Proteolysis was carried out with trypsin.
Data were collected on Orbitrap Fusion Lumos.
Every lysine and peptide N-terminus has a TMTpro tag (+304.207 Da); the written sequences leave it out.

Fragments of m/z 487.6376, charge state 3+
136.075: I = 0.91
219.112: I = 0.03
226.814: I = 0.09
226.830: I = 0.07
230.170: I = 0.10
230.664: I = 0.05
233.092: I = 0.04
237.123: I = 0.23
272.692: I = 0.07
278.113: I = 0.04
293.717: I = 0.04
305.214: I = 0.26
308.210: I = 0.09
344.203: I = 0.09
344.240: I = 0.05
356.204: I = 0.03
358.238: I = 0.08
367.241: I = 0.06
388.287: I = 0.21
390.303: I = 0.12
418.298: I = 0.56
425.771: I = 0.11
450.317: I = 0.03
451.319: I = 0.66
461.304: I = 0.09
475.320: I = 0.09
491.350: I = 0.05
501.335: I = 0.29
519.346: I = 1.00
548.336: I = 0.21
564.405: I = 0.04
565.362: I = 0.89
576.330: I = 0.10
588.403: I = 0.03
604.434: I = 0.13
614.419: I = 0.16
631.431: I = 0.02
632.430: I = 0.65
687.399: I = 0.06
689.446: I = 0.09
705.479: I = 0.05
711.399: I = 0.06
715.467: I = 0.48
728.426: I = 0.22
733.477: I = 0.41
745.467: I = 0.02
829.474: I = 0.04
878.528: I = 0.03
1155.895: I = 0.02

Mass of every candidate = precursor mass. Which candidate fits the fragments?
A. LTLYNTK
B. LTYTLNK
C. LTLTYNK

Candidate C, LTLTYNK.

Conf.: confident
Fragment ions: y1 at 451.319; y2 at 565.362; y3 at 728.426; y4 at 829.474; b1 at 418.298; b2 at 519.346; b3 at 632.430; b4 at 733.477; y2-17 at 548.336; y3-17 at 711.399; y3-17^2 at 356.204; b2-18 at 501.335; b3-18 at 614.419; b4-18 at 715.467; b5-18 at 878.528; a1 at 390.303; a2 at 491.350; a3 at 604.434; a4 at 705.479; internal YN at 278.113; imm Y at 136.075; intact tag at 305.214